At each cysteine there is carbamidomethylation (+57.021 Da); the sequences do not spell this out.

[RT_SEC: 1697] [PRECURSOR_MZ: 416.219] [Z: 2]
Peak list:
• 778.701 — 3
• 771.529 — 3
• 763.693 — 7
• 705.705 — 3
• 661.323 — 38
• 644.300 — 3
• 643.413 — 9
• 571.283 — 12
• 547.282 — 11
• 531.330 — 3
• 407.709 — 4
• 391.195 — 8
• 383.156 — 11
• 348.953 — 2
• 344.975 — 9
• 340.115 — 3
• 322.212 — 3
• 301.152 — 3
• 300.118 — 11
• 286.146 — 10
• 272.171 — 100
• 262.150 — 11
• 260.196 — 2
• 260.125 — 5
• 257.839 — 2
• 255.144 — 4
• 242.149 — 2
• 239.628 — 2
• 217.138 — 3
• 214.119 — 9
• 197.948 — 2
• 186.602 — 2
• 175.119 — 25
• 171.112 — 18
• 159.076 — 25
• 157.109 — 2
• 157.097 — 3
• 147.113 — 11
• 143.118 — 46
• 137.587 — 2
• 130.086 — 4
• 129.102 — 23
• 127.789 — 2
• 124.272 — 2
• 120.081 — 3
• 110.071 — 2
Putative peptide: AVNGVESR
Chance of being right: 98%
Mods: none | Share of listed intensity explained: 36% | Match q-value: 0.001 | Source protein: Telomere-associated protein RIF1 (Rif1, Q6PR54) | Observed mass: 830.423 Da | Residues the ladder does not order: A1-V2, G4-V5
Peak annotations: 175.119 [y1 +R], 262.150 [y2 +S], 391.195 [y3 +E], 547.282 [y5 +GV], 661.323 [y6 +N], 171.112 [b2 +AV], 157.109 [y1-H2O], 644.300 [y6-NH3], 143.118 [a2], 407.709 [prec-NH3++]

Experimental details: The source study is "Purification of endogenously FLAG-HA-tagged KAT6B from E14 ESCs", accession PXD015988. Origin (species): Mus musculus. Recorded for this sample: strain: E14 embryonic stem cells; material: nuclear extract; genotype: endogenous N-terminal FLAG-HA-tagged Kat6b; treatment: FLAG affinity purification, bait KAT6B; extract: anti-FLAG pull-down eluate, in-gel trypsin digest. The protein sample was treated with trypsin for digestion. Run on Orbitrap Fusion Lumos, fragmented with HCD.